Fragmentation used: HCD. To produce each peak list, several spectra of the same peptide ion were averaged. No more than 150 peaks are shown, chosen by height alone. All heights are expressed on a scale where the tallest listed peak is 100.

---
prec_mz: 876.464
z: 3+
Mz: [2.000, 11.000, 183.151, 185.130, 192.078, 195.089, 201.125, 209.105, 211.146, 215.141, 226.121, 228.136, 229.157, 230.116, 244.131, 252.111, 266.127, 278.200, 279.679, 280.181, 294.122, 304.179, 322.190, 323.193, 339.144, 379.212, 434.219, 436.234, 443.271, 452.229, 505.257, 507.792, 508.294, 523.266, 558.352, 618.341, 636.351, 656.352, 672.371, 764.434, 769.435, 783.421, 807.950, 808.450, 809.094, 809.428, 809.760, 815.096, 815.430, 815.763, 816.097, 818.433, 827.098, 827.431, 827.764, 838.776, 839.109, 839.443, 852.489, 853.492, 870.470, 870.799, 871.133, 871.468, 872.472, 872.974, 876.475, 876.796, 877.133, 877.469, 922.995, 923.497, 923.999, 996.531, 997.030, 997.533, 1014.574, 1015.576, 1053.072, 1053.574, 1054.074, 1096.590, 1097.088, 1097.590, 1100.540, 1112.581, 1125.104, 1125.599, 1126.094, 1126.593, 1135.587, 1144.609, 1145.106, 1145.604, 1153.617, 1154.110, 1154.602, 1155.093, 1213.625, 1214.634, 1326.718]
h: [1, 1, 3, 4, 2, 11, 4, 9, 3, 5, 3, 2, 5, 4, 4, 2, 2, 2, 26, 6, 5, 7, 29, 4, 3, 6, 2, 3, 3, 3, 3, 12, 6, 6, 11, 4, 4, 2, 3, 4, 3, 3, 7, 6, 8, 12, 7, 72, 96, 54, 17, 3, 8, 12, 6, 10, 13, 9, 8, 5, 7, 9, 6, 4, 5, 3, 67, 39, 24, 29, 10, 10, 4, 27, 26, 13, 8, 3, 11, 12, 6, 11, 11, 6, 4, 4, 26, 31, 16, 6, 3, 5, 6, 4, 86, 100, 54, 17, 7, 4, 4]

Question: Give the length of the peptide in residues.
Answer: 24 residues.

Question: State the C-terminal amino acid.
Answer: R, arginine.

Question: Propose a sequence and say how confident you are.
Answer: IAHGGSIFTESAIITDEVIDNIRR (prob. 0.99)

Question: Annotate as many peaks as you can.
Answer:
m/z 1154.110: y21^2 isotope
m/z 815.430: y22^3 isotope
m/z 1153.617: y21^2
m/z 815.096: y22^3
m/z 876.475: precursor^3
m/z 1154.602: y21^2 2nd isotope
m/z 815.763: y22^3 2nd isotope
m/z 876.796: precursor^3 isotope
m/z 1125.599: y20^2 isotope
m/z 877.469: precursor^3 3rd isotope
m/z 322.190: b3
m/z 996.531: y17^2
m/z 1125.104: y20^2
m/z 997.030: y17^2 isotope
m/z 279.679: y4^2
m/z 877.133: precursor^3 2nd isotope
m/z 816.097: y22^3 3rd isotope
m/z 1155.093: y21^2 3rd isotope
m/z 1126.094: y20^2 2nd isotope
m/z 997.533: y17^2 2nd isotope
m/z 839.109: y23^3 isotope
m/z 507.792: y8^2
m/z 1053.574: y18^2 isotope
m/z 1096.590: y19^2
m/z 1097.088: y19^2 isotope
m/z 195.089: internal HG
m/z 558.352: y4
m/z 1053.072: y18^2
m/z 922.995: y16^2
m/z 923.497: y16^2 isotope
m/z 838.776: y23^3
m/z 209.105: internal AH
m/z 870.799: precursor-H2O^3 isotope
m/z 839.443: y23^3 2nd isotope
m/z 1014.574: y8
m/z 807.950: y14^2
m/z 870.470: precursor-H2O^3
m/z 304.179: b3-H2O
m/z 1213.625: y10-NH3
m/z 1097.590: y19^2 2nd isotope
m/z 280.181: y4^2 isotope
m/z 1126.593: y20^2 3rd isotope
m/z 808.450: y14^2 isotope
m/z 1145.106: y21-H2O^2 isotope
m/z 508.294: y8^2 isotope
m/z 1054.074: y18^2 2nd isotope
m/z 523.266: b6
m/z 379.212: b4
m/z 871.133: precursor-H2O^3 2nd isotope
m/z 1144.609: y21-H2O^2
m/z 215.141: internal IT
m/z 872.472: y15^2
m/z 764.434: y13^2
m/z 1145.604: y21-H2O^2 2nd isotope
m/z 636.351: b7
m/z 1100.540: b11
m/z 1112.581: y9-NH3
m/z 618.341: b7-H2O
m/z 923.999: y16^2 2nd isotope
m/z 323.193: b3 isotope
m/z 185.130: b2
m/z 1326.718: y11-NH3
m/z 1214.634: y10-NH3 isotope
m/z 201.125: internal SI
m/z 871.468: precursor-H2O^3 3rd isotope
m/z 769.435: y6-NH3
m/z 505.257: b6-H2O
m/z 436.234: b5
m/z 1015.576: y8 isotope
m/z 872.974: y15^2 isotope
m/z 672.371: y11^2
m/z 783.421: b8
m/z 339.144: internal HGGS
m/z 443.271: y7^2
m/z 266.127: internal AHG
m/z 228.136: internal NI
m/z 656.352: y5-NH3
m/z 252.111: internal HGG